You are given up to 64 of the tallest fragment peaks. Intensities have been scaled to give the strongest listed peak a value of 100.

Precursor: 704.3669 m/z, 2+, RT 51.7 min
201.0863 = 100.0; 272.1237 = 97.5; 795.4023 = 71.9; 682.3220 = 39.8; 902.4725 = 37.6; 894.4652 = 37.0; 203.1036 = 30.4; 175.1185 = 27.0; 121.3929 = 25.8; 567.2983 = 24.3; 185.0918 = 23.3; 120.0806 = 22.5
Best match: AEALEVLDASPHR [99%]
Backbone bonds with an ion: 7 of 12
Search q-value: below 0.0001
Residues the ladder does not order: A1-E2, L4-E5, A9-H12
Peak identities:
m/z 175.1185: y1
m/z 185.0918: int. SP
m/z 201.0863: b2
m/z 272.1237: b3
m/z 567.2983: y5
m/z 682.3220: y6
m/z 795.4023: y7
m/z 894.4652: y8

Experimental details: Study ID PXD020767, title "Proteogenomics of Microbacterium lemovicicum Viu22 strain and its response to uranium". Biological source: Microbacterium sp. LEw-1055. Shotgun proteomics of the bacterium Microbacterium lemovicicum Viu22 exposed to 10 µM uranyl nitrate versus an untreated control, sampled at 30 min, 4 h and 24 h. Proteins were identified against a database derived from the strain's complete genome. Recorded for this sample: strain: Viu22. The proteins were cleaved with trypsin. Recorded on Q Exactive HF.